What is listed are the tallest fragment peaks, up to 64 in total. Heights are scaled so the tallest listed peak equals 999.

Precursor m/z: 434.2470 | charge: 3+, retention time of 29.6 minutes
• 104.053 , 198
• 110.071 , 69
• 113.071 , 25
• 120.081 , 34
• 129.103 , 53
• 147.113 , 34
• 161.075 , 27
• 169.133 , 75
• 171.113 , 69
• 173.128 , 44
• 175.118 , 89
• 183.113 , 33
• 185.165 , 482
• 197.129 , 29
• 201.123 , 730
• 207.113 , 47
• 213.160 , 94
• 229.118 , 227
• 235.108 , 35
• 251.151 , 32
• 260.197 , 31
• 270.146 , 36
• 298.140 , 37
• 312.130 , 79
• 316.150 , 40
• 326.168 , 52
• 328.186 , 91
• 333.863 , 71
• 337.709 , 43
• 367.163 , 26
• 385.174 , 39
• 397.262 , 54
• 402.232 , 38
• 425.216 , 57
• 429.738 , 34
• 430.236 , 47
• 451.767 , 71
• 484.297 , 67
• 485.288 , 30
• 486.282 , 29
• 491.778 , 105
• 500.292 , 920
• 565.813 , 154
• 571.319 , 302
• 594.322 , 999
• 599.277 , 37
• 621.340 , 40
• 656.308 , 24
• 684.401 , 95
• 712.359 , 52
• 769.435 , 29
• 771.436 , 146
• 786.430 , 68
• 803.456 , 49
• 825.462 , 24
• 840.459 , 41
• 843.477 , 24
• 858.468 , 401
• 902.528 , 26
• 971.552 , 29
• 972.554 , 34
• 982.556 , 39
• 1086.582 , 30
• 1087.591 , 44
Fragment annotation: 175.118: y1 | 337.709: y5(2+) | 803.456: y6 | 402.232: y6(2+) | 902.528: y7 | 451.767: y7(2+) | 500.292: y8(2+) | 333.863: y8(3+) | 565.813: y9(2+) | 594.322: y10(2+) | 171.113: b2 | 786.430: y6-NH3 | 982.556: y8-NH3 | 491.778: y8-NH3(2+) | 169.133: internal PV-CO | 185.165: internal VI-CO | 197.129: internal PV | 201.123: internal VE-CO | 213.160: internal VI | 229.118: internal VE | 326.168: internal PVE | 328.186: internal VEV | 104.053: imm M
Candidates: {"IGMPVEVIMRR": 0.99}
Formula: C56H101N17O14S2
Calculated monoisotopic mass: 1299.7155 Da
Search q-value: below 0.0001
Source protein: Pyruvate, phosphate dikinase (Amuc_1974, B2UNS1)
Species: Akkermansia muciniphila
Order taken from the database: V7-R10

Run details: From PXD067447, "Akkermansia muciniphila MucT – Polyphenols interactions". The sample was prepared from Akkermansia muciniphila ATCC BAA-835. The sample: strain: MucT (ATCC BAA-835); material: cells; medium: basal medium; treatment: vehicle control; time: 21 h. Enzyme: trypsin. The mass spectrometer used was Orbitrap Exploris 480, with HCD as the fragmentation method.